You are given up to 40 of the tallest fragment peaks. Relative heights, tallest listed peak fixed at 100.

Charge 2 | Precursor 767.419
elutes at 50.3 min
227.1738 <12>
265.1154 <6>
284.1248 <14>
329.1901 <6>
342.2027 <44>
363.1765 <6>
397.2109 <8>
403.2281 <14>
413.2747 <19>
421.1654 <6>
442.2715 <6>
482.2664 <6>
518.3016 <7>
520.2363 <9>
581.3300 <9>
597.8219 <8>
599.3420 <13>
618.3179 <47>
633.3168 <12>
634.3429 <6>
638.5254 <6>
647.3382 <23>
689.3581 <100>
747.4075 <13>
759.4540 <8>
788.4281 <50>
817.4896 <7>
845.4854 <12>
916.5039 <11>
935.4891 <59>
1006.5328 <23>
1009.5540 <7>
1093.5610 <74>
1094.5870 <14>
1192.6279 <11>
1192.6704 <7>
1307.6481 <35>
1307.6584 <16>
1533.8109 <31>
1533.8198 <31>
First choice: IIDVSAFVAGTGLDR
Assignment confidence: 99%
Not ruled out: none in contention
Mods: none; Elemental formula: C68H112N18O22; Theoretical neutral mass: 1532.8199 Da; Bond coverage: 9 of 14; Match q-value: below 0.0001; Source protein: CheE protein (cheE, A0A0H3C6W4); Residues the ladder does not order: G10-G12, L13-R15
Peak assignments:
227.1738 → b2
342.2027 → b3
403.2281 → y3
581.3300 → b6-18
599.3420 → b6
618.3179 → y6
689.3581 → y7
788.4281 → y8
845.4854 → b8
916.5039 → b9
935.4891 → y9
1006.5328 → y10
1093.5610 → y11
1192.6279 → y12
1307.6584 → y13
1533.8198 → parent

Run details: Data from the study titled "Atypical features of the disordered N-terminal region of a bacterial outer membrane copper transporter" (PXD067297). The sample material stems from Caulobacter vibrioides NA1000. Sample conditions: strain: NA1000; medium: PYE. Enzyme used for proteolysis: trypsin. Tandem mass spectra were obtained on timsTOF Pro.